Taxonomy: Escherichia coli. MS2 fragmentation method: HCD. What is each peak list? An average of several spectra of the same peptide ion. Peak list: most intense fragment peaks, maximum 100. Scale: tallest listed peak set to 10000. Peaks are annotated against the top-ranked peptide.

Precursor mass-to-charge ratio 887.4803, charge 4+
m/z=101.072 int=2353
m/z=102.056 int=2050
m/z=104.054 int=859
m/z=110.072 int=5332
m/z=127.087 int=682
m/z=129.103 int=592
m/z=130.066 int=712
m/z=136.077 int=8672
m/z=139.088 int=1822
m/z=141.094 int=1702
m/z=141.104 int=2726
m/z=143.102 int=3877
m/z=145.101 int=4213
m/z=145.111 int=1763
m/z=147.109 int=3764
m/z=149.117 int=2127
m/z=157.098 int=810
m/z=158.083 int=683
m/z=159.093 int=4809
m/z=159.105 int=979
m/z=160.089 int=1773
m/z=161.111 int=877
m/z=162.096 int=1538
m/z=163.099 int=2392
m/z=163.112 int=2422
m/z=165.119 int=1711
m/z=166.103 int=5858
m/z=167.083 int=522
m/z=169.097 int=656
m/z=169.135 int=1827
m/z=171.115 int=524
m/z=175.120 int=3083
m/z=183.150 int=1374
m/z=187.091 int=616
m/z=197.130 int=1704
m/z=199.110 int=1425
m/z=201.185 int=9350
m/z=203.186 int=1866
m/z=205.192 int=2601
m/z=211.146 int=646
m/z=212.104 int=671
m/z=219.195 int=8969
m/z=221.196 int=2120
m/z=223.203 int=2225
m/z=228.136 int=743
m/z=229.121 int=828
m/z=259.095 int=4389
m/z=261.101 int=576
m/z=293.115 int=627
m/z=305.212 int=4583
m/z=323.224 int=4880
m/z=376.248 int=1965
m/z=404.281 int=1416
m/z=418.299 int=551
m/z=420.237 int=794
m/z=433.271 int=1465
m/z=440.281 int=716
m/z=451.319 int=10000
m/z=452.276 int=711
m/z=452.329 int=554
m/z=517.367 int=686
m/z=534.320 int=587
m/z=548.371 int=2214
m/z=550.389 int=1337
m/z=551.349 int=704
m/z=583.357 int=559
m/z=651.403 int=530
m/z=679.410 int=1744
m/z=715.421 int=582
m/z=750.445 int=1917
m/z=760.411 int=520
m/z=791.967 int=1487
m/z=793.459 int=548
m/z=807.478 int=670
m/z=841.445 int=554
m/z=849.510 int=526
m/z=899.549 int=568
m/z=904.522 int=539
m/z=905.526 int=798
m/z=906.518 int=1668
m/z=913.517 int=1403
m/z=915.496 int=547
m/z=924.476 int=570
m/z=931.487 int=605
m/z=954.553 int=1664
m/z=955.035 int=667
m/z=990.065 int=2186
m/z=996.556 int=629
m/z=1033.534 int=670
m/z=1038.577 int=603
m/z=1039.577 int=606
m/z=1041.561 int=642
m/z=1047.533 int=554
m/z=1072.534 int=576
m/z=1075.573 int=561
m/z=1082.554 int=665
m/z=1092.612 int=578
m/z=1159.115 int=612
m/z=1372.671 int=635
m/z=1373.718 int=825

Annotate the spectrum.
101.072 [immonium Q]; 102.056 [immonium E]; 136.077 [immonium Y]; 305.212 [tag ion]; 451.319 [y1]; 452.276 [b1]; 452.329 [y1+i]; 550.389 [y2]; 551.349 [b2]; 651.403 [a3]; 679.410 [b3]; 750.445 [b4]; 849.510 [y6]; 913.517 [b5]; 996.556 [y7]; 1038.577 [y14²⁺]; 1041.561 [b6]; 1372.671 [b9]

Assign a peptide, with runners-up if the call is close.
1) (itraq8)-FVQAYQSDEVYEAANK(itraq8)VFNGGAVK(itraq8) [firm]

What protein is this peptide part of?
D-methionine-binding lipoprotein MetQ (metQ, P28635), residues 246 to 269.

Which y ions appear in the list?
y1, y2, y6, y7 and y14.